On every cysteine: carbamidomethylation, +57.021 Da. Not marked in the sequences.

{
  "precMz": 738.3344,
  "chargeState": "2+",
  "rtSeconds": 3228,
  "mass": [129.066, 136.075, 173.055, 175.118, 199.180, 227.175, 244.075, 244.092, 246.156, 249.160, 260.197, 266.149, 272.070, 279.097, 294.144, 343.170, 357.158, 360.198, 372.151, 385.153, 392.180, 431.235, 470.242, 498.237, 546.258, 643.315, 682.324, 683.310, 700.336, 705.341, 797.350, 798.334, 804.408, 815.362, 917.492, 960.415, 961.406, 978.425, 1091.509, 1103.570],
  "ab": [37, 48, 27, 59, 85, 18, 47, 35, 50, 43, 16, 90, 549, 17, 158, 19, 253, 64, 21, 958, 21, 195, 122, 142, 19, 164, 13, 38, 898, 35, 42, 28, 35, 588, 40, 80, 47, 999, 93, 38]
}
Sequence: [Gln->pyro-Glu]-QCLIYDGPDANAR (confidence 99%)
Modifications: cyclisation to pyroglutamate on the N-terminus | Elemental formula: C62H94N18O22S | Monoisotopic mass: 1474.6511 Da | Precursor error: +2.1 ppm | Matched intensity: 91% | Neutral mass: 1474.654 Da | Order taken from the database: Q1-C2
Assigned peaks: imm(Y) at 136.075 | y1 at 175.118 | int. LI-CO at 199.180 | int. LI at 227.175 | a2 at 244.075 | y2 at 246.156 | b2 at 272.070 | int. YD at 279.097 | y3-NH3 at 343.170 | a3 at 357.158 | y3 at 360.198 | b3 at 385.153 | int. IYD at 392.180 | y4 at 431.235 | a4 at 470.242 | b4 at 498.237 | y5 at 546.258 | y6 at 643.315 | y7-H2O at 682.324 | y7-NH3 at 683.310 | y7 at 700.336 | y8-H2O at 797.350 | y8-NH3 at 798.334 | y8 at 815.362 | y9-H2O at 960.415 | y9-NH3 at 961.406 | y9 at 978.425 | y10 at 1091.509
Probably mixed in: DGAQWLVDNTDIK, charge 2, m/z 737.86; its peaks: b2 at 173.055 | b3 at 244.092 | y2 at 260.197 | b4 at 372.151 | y6 at 705.341 | y7 at 804.408 | y8 at 917.492 | y9 at 1103.570

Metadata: The sample: organism: Brassica napus; material: rapeseed protein isolate; extract: alkaline extraction, acid precipitation, soluble at pH 7.2, ultrafiltration 3 kDa. Peptides were generated by digestion with trypsin. Fragmentation was carried out by HCD, with Orbitrap Exploris 480 as the instrument.